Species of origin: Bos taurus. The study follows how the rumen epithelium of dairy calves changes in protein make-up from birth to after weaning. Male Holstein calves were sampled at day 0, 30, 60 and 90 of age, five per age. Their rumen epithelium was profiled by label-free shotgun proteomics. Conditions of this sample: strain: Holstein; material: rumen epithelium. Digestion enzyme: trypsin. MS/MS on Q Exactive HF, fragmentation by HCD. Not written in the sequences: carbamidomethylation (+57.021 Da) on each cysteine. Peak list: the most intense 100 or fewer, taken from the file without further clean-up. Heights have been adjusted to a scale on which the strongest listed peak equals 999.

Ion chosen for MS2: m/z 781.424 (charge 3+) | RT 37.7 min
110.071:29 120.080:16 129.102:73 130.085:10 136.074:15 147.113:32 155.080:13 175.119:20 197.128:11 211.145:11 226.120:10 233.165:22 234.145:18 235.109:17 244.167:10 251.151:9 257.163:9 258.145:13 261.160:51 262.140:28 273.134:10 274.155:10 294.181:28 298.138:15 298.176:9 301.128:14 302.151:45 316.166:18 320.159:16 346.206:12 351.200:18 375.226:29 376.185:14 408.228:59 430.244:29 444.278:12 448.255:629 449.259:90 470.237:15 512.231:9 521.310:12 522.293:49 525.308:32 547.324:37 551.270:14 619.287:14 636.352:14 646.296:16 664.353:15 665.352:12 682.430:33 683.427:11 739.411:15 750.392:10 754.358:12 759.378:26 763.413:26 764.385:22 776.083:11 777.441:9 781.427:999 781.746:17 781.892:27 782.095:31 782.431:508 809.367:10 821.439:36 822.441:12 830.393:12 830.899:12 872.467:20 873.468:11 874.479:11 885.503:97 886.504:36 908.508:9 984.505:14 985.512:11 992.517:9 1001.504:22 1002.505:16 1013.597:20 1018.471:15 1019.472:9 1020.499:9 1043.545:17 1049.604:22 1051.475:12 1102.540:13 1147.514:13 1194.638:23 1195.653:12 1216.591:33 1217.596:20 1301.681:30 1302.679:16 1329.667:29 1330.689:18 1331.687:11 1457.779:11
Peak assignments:
147.113 → y1
346.206 → y3
885.503 → y8
1013.597 → y9
646.296 → b5
759.378 → b6
872.467 → b7
1001.504 → b8
1102.540 → b9
1216.591 → b10
1329.667 → b11
1457.779 → b12
821.439 → b14++
129.102 → y1-H2O
130.085 → y1-NH3
258.145 → y2-NH3
1301.681 → a11
781.427 → p+++
136.074 → Y immonium
873.468 → b7 M+1
886.504 → y8 M+1
1002.505 → b8 M+1
1217.596 → b10 M+1
1302.679 → a11 M+1
Best match: YNRPDIIETNIKPSILEAQK 99%
Mods: none
Taxon: Bos taurus
Measured neutral mass: 2341.250 Da
Order not fixed by the main ion series: Y1-D5, P13-S14, I15-E17, A18-Q19